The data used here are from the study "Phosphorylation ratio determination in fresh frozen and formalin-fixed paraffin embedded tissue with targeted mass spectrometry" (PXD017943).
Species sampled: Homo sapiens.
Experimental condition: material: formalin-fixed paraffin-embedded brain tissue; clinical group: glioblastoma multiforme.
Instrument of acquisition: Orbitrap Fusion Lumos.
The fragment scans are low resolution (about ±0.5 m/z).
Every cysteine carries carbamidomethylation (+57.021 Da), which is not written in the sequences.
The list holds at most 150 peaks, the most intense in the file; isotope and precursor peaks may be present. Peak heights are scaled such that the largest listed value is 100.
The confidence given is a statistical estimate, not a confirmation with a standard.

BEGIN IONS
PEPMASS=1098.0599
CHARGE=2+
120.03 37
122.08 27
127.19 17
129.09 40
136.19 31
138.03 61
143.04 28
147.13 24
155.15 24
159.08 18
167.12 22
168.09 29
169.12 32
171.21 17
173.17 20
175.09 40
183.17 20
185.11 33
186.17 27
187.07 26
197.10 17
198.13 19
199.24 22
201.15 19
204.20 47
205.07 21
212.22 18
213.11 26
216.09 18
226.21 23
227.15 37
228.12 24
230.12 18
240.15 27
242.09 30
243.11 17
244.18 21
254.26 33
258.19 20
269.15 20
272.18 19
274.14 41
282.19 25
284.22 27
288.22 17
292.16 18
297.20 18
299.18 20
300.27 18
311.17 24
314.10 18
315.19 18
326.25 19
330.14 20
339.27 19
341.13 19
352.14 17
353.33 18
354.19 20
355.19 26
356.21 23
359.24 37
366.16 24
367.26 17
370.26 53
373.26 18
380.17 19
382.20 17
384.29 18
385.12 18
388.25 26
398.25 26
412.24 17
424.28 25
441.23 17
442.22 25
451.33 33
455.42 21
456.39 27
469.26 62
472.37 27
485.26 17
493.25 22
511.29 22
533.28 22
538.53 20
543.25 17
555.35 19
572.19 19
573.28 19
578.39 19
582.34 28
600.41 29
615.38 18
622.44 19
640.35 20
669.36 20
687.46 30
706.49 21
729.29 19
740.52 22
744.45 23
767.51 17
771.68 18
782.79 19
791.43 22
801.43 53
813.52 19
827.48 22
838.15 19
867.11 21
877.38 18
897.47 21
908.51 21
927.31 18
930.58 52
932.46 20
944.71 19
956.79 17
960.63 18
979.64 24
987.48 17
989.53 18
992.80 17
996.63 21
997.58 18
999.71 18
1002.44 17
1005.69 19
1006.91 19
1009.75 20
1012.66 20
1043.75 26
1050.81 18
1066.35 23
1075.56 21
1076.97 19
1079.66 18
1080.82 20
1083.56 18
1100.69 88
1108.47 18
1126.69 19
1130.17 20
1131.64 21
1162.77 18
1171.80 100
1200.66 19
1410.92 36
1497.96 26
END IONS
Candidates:
1. AGSATVLS[Phospho]GSIAGLEGGSQLALR (0.50)
2. AGSATVLSGS[Phospho]IAGLEGGSQLALR (0.30)
3. AGSAT[Phospho]VLSGSIAGLEGGSQLALR (0.10)
4. AGS[Phospho]ATVLSGSIAGLEGGSQLALR (0.05)
Same sequence; the site is what is uncertain.
From protein: Unconventional myosin-XVIIIa (MYO18A, Q92614)
Protein positions: 978-1000
Protein's organism: Homo sapiens
Precursor neutral mass: 2194.105 Da
Peak annotations (first sequence):
- 129.09: b2
- 175.09: y1
- 198.13: b3-H2O
- 216.09: b3
- 269.15: b4-H2O
- 288.22: y2
- 359.24: y3
- 370.26: b5-H2O
- 388.25: b5
- 469.26: b6-H2O
- 472.37: y4
- 582.34: b7-H2O
- 600.41: b7 or y5
- 669.36: b8-H3PO4
- 687.46: y6
- 744.45: y7
- 767.51: b8
- 801.43: y8
- 813.52: b10-H3PO4
- 930.58: y9
- 1043.75: y10
- 1100.69: y11
- 1171.80: y12